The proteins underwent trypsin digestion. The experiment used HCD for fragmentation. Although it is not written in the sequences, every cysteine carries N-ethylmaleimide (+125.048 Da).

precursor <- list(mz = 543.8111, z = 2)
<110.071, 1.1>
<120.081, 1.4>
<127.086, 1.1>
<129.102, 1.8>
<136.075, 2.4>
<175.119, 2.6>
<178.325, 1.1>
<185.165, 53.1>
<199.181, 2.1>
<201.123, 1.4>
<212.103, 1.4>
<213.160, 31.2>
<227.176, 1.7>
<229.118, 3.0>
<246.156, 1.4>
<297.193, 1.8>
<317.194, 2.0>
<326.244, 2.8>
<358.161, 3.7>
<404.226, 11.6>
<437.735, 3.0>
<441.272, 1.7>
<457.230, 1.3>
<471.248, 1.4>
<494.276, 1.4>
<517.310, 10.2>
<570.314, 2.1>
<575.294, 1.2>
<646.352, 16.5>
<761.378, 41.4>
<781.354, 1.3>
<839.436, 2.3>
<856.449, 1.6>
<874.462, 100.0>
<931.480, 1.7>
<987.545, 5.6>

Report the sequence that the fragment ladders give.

Precursor record: m/z 543.8111 | charge 2+ | neutral mass 1085.608 Da.

We read the y series from the C-terminus, starting from water plus a proton (19.018):
y1 175.119: +156.101 = R
y2 246.156: +71.037 = A
y3 317.194: +71.038 = A
y4 404.226: +87.032 = S
y5 517.310: +113.084 = L/I
y6 646.352: +129.042 = E
y7 761.378: +115.026 = D
y8 874.462: +113.084 = L/I
y9 987.545: +113.083 = L/I
From the final y ion to the full peptide (MH+): 99.07 = V

b ions in order from the N-terminus, measured from a proton (1.007):
b2 213.160: +212.153 = a gap that fits L/I + V (order open)
b3 326.244: +113.084 = L/I
b4 441.272: +115.028 = D
b5 570.314: +129.042 = E

Assigned peptide VILDEISAAR, theoretical mass 1085.608 Da. The steps do not tell L from I, so the letters chosen there are not shown by the ladders.

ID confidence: very strong
Peak assignments: {"y1": 175.119, "a2": 185.165, "int. IL-CO": 199.181, "int. IS": 201.123, "b2": 213.160, "int. IL": 227.176, "int. LD": 229.118, "y2": 246.156, "y3": 317.194, "b3": 326.244, "int. LDE": 358.161, "y4": 404.226, "y8++": 437.735, "b4": 441.272, "int. ILDE": 471.248, "y9++": 494.276, "y5": 517.310, "b5": 570.314, "y6": 646.352, "y7": 761.378, "y8-H2O": 856.449, "y8": 874.462, "y9": 987.545}